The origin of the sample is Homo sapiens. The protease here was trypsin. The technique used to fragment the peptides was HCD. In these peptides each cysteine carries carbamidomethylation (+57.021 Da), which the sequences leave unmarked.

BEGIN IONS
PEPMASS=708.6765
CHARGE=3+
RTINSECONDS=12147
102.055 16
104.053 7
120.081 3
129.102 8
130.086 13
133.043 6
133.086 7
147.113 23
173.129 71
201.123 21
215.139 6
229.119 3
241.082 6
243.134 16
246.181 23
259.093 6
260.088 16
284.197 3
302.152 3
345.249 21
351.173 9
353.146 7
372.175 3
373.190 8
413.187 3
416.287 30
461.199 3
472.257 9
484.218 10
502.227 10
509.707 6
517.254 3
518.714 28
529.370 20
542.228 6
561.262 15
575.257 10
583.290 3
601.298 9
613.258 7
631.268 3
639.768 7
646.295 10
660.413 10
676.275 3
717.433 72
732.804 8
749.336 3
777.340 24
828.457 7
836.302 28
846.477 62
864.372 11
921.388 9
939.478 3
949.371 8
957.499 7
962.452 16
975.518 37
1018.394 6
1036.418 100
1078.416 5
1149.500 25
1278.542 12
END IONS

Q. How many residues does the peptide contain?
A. The peptide has 19 residues.

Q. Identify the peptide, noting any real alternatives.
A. SICREMSGDLEEGMLAVVK
Est. probability: 0.99
Alternatives: none close

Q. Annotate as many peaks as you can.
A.
147.11: y1
246.18: y2
345.25: y3
173.13: y3++
416.29: y4
529.37: y5
660.41: y6
717.43: y7
846.48: y8
975.52: y9
962.45: y17++
201.12: b2
517.25: b4
646.30: b5
777.34: b6
864.37: b7
921.39: b8
461.20: b8++
1036.42: b9
518.71: b9++
1149.50: b10
575.26: b10++
1278.54: b11
639.77: b11++
732.80: b13++
129.10: y1-H2O
130.09: y1-NH3
828.46: y8-H2O
957.50: y9-H2O
509.71: b9-H2O++
631.27: b11-NH3++
215.14: int LE-CO
229.12: int DL
241.08: int EE-H2O
243.13: int LE
259.09: int EE
260.09: int SGD
284.20: int LAV
302.15: int GML
372.18: int LEE
373.19: int GMLA
102.06: imm E
104.05: imm M
133.04: imm C(cam)

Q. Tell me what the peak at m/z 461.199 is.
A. The signal at m/z 461.199 corresponds to b8++, namely the first 8 residues (SICREMSG), charge 2+.

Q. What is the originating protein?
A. Annexin A11 (ANXA11, P50995), residues 409 to 427.

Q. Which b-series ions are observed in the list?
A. b2, b4, b5, b6, b7, b8, b9, b10, b11 and b13.